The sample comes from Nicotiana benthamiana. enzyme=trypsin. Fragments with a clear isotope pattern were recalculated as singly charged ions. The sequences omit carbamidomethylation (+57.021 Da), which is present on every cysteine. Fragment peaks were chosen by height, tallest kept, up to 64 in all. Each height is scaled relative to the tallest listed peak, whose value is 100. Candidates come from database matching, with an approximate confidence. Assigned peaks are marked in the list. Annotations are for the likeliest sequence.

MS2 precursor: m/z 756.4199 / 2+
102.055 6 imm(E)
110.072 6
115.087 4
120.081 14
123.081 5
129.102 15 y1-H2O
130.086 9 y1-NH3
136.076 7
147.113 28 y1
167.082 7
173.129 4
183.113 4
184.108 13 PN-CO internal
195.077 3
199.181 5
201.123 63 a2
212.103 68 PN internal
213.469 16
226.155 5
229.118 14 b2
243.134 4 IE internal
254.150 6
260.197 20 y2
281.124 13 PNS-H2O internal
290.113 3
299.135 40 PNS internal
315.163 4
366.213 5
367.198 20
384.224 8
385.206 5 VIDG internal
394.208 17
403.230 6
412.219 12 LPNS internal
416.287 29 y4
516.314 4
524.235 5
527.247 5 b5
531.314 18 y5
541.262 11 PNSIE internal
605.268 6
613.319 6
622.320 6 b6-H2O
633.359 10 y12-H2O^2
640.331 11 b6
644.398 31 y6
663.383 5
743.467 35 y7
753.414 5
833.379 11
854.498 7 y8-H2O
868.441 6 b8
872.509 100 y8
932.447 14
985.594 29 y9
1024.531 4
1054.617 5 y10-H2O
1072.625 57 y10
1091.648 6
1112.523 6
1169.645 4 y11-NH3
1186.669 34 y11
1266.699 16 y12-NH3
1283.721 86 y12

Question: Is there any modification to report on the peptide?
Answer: No, nothing to report.

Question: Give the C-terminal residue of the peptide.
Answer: That is lysine (K).

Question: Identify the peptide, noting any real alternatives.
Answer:
#1 DLPNSIEVIDGVIK (prob. 99%)

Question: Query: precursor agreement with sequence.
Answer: The calculated m/z is 756.4194, so the error is +0.6 ppm.

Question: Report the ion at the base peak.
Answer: mz=872.509; ion=y8; description=the last 8 residues (EVIDGVIK), charge 1+

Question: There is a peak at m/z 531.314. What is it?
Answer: Peak at m/z 531.314, assigned y5: the last 5 residues (DGVIK), charge 1+.